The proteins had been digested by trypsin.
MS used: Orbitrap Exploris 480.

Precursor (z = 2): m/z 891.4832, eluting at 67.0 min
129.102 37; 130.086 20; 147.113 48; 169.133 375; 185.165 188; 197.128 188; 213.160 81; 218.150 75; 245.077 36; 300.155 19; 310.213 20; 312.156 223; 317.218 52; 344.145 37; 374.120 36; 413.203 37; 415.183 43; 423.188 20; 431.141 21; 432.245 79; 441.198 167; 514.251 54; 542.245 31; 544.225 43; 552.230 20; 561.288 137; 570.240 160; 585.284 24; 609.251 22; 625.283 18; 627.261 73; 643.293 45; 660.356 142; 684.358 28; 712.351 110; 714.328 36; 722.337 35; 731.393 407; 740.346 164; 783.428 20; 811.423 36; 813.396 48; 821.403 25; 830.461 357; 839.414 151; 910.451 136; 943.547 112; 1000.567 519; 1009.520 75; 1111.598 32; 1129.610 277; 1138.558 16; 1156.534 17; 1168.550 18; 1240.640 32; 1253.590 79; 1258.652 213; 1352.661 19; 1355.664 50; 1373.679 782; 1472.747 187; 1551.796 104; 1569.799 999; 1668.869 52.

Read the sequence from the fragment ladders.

The precursor ion (m/z 891.4832, charge 2+) has a neutral mass of 1780.952 Da.

y ladder from the C-terminus, baseline water + proton = 19.018:
y1 147.113: +128.095 = K
y2 218.150: +71.037 = A
y3 317.218: +99.068 = V
y4 432.245: +115.027 = D
y5 561.288: +129.043 = E
y6 660.356: +99.068 = V
y7 731.393: +71.037 = A
y8 830.461: +99.068 = V
y9 943.547: +113.086 = L/I
y10 1000.567: +57.020 = G
y11 1129.610: +129.043 = E
y12 1258.652: +129.042 = E
y13 1373.679: +115.027 = D
y14 1472.747: +99.068 = V
y15 1569.799: +97.052 = P
y16 1668.869: +99.070 = V
The gap from the last y ion to the whole peptide (MH+) is 113.09, which corresponds to L/I

b fragments, read from the N-terminus, starting with one proton (1.007):
b2 213.160: +212.153 = possibly L/I + V
b3 310.213: +97.053 = P
b 839.414: +529.201 = a gap of unknown composition

Match: IVPVDEEGLVAVEDVAK, calculated mass 1780.946 Da. The masses do not tell L from I, so that choice is not read from the ladders.

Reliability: 99%
Interpreted peaks: {"y1": 147.113, "y2": 218.150, "y3": 317.218, "y4": 432.245, "y5": 561.288, "y6": 660.356, "y7": 731.393, "y8": 830.461, "y9": 943.547, "y10": 1000.567, "y11": 1129.610, "y12": 1258.652, "y13": 1373.679, "y14": 1472.747, "y15": 1569.799, "y16": 1668.869, "b2": 213.160, "b3": 310.213, "b8": 839.414, "y1-H2O": 129.102, "y1-NH3": 130.086, "y11-H2O": 1111.598, "y12-H2O": 1240.640, "y13-H2O": 1355.664, "y15-H2O": 1551.796, "b8-H2O": 821.403, "a2": 185.165, "a8": 811.423, "VP-CO internal": 169.133, "VP internal": 197.128, "DE internal": 245.077, "EGL internal": 300.155, "PVD internal": 312.156, "VDE internal": 344.145, "DEE internal": 374.120, "AVED internal": 415.183, "DEEG internal": 431.141, "PVDE internal": 441.198, "PVDEE internal": 570.240, "PVDEEG internal": 627.261}